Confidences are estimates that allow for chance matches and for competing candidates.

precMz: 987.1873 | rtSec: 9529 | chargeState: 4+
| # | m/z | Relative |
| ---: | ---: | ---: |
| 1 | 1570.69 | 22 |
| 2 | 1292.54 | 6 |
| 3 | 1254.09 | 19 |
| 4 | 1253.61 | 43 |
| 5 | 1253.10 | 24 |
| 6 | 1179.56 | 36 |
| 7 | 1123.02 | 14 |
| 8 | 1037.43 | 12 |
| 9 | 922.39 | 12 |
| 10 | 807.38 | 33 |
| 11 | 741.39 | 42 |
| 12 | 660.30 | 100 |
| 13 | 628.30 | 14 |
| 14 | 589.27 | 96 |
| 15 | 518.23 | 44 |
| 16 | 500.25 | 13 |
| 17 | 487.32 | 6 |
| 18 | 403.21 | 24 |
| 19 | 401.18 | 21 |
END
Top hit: ASAAADVHQGDLNLSAEPREPDLFSDSDDDFAADNNR (confidence 90%)
Molecular formula: C163H245N49O66
Calculated monoisotopic mass: 3944.7321 Da
Mass error: -3.0 ppm
Order taken from the database: A1-D22, S25-D28, N35-R37
Fragment annotation: 403.21 (y3), 518.23 (y4), 589.27 (y5), 660.30 (y6), 807.38 (y7), 922.39 (y8), 1037.43 (y9), 1123.02 (b22++), 1179.56 (b23++), 1253.10 (b24++), 1253.61 (b24++ isotope)

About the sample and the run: Sample from Pseudomonas putida KT2440. Conditions of this sample: strain: PaW85 (KT2440 isogenic); material: whole cells; genotype: rluA deletion; medium: M9 glucose + casamino acids; time: mid-log phase. Proteins were subjected to digestion with trypsin. Acquired on LTQ Orbitrap XL.